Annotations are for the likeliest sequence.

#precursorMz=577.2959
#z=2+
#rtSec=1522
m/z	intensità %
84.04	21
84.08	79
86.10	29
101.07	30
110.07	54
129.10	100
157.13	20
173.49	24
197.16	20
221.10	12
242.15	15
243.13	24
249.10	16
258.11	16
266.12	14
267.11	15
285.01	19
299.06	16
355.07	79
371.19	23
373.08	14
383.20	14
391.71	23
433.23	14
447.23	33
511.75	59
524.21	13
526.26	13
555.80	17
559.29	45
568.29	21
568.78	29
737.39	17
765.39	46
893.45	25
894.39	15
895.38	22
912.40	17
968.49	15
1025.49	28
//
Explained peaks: 526.26 y_4, 912.40 y_7 +QEE, 1025.49 y_8 +L, 765.39 b_6, 383.20 b_6^2+, 893.45 b_7 +Q, 447.23 b_7^2+, 511.75 b_8^2+ +E, 243.13 y_2-H2O, 371.19 y_3-H2O, 894.39 y_7-H2O, 895.38 y_7-NH3, 737.39 a_6, 568.29 precursor-H2O^2+, 568.78 precursor-NH3^2+, 242.15 LQ internal, 249.10 EH-H2O internal, 258.11 QE internal, 266.12 HQ internal, 267.11 EH internal, 524.21 QEEH internal, 84.04 imm. E-H2O, 84.08 imm. K-NH3, 86.10 imm. L/I, 101.07 imm. Q, 110.07 imm. H
Best hit: KLQEEHQEL [0.99]
Modified residues: none
Theoretical neutral mass: 1152.5775 Da
Error: -0.2 ppm
Intensity explained: 62%
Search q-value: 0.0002
Observed mass: 1152.577 Da

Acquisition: Sample organism: Homo sapiens. Sample details: run type: fraction series; strain: SK-N-MC expressing HLA-A*02:01; material: cells; health: Ewing sarcoma; treatment: interferon gamma; dose: 100 IU/mL; time: 24 h; extract: HLA class I peptides (bb7.2 immunoprecipitation); fraction: 1. These peptides were analyzed without prior protease digestion. Fragment spectra were generated by HCD and measured on Orbitrap Fusion.